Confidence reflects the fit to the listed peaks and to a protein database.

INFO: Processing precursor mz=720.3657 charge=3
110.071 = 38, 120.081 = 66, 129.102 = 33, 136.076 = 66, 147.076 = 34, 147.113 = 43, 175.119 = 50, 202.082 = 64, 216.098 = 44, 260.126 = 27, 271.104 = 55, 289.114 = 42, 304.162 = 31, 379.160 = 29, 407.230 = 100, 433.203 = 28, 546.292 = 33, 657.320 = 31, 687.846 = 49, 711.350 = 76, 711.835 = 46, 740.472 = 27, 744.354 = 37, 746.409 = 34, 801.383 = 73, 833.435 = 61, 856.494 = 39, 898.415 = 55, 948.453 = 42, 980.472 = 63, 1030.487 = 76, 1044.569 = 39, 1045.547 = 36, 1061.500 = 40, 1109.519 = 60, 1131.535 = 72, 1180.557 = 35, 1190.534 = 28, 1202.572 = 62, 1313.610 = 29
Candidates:
1. SNSIAAVSVQATGTQSSYPYK	90%
Modified residues: none | Calculated mass: 2158.0542 Da | Error: +9.7 ppm | Explained intensity: 39% | Bonds covered: 9 of 20 | Order not shown by the fragments: S1-N2, I4-Q10, G13-Q15, S17-Y18, P19-Y20
Fragment matches:
110.071 = 38 (unknown), 120.081 = 66 (unknown), 129.102 = 33 (y1-H2O), 136.076 = 66 (imm Y), 147.076 = 34 (y2-NH3 2+), 147.113 = 43 (y1), 175.119 = 50 (unknown), 202.082 = 64 (b2), 216.098 = 44 (unknown), 260.126 = 27 (unknown), 271.104 = 55 (b3-H2O), 289.114 = 42 (b3), 304.162 = 31 (unknown), 379.160 = 29 (unknown), 407.230 = 100 (y3), 433.203 = 28 (unknown), 546.292 = 33 (unknown), 657.320 = 31 (y5), 687.846 = 49 (unknown), 711.350 = 76 (unknown), 711.835 = 46 (unknown), 740.472 = 27 (unknown), 744.354 = 37 (y6), 746.409 = 34 (unknown), 801.383 = 73 (unknown), 833.435 = 61 (unknown), 856.494 = 39 (unknown), 898.415 = 55 (unknown), 948.453 = 42 (unknown), 980.472 = 63 (unknown), 1030.487 = 76 (y9), 1044.569 = 39 (unknown), 1045.547 = 36 (unknown), 1061.500 = 40 (unknown), 1109.519 = 60 (unknown), 1131.535 = 72 (y10), 1180.557 = 35 (unknown), 1190.534 = 28 (unknown), 1202.572 = 62 (y11), 1313.610 = 29 (y12-NH3)
Probably co-isolated: TGTAEM(ox)SSILEER/2 at m/z 720.34, with 175.119 (y1) | 260.126 (b3) | 304.162 (y2) | 433.203 (y3) | 546.292 (y4) | 746.409 (y6) | 833.435 (y7) | 980.472 (y8) | 1109.519 (y9) | 1180.557 (y10)

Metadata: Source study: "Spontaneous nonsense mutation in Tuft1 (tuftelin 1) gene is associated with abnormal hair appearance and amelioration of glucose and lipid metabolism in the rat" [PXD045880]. Sample organism: Rattus norvegicus. Experimental condition: strain: BXH6 recombinant inbred; material: liver; genotype: wild type. Proteins were cut into peptides with trypsin. The fragmentation method was HCD, and the measurements were made on Orbitrap Exploris 480.